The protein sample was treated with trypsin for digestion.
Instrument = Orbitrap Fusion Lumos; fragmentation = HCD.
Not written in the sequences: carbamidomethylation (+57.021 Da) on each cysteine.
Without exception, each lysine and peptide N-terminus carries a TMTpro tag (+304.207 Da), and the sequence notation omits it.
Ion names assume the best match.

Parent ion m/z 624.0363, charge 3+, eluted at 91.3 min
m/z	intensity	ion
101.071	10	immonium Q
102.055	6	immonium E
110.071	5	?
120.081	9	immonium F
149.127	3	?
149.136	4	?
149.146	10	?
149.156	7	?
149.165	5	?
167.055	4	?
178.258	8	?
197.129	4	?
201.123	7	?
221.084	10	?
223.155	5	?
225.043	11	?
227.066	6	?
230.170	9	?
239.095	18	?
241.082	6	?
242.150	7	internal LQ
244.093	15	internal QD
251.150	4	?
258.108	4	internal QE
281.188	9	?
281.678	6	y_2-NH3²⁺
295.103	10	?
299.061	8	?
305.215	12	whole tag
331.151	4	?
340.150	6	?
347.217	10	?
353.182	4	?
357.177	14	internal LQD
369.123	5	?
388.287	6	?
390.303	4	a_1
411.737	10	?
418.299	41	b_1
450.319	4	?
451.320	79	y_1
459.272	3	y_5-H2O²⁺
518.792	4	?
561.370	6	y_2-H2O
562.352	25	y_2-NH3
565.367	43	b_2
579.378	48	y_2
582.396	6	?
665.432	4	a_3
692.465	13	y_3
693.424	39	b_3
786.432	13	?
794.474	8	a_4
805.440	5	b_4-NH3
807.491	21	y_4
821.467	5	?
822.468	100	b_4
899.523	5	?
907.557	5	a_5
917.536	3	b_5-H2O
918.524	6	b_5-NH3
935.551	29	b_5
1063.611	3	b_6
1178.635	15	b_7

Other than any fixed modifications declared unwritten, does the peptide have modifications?
None to report.

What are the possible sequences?
* LFQELQDLQK (confidence 0.99)

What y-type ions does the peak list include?
y1, y2, y3 and y4.